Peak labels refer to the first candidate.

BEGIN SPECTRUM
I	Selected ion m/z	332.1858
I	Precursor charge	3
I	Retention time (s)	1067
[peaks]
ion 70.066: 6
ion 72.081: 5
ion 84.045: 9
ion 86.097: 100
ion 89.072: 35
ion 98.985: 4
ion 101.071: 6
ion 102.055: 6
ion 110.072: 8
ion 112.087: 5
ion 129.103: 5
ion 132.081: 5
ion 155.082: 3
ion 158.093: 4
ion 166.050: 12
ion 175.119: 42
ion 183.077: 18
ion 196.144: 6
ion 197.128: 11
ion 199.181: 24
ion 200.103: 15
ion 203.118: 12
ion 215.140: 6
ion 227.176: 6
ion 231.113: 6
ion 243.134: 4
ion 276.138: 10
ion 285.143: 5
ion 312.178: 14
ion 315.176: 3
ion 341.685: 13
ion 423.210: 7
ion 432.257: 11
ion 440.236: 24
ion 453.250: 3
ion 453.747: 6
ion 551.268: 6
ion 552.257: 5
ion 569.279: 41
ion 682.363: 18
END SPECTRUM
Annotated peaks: immonium L/I = 86.097 | y1 = 175.119 | y4 = 569.279 | y3 = 440.236 | int LL-CO = 199.181 | y5 = 682.363 | b2-NH3 = 183.077 | b2 = 200.103 | y2 = 312.178 | y5^2 = 341.685 | y4-H2O^2 = 276.138 | immonium E-H2O = 84.045 | immonium H = 110.072 | y3-NH3 = 423.210 | int LE-CO = 215.140 | immonium Q = 101.071 | int LL = 227.176 | y7-NH3^2 = 453.747 | y4-H2O = 551.268 | immonium E = 102.055 | immonium R-NH3 = 112.087 | y4-NH3 = 552.257 | y4^2 = 285.143 | y1-NH3 = 158.093 | int LE = 243.134 | y7-H2O^2 = 453.250
Best candidate: AQLLEQHR (99%)
Error: -0.0 ppm
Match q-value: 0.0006
From protein: Multifunctional protein CAD (CAD, P27708)
Peptide ends: one end was not made by the enzyme

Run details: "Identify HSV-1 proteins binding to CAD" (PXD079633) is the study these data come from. The sample material stems from Homo sapiens. Sample conditions: strain: HEK293T; material: cell lysate; genotype: overexpression of Flag-tagged CAD; treatment: HSV-1 infection. The protease used was trypsin. The mass spectrometer used was Q Exactive, with HCD as the fragmentation method.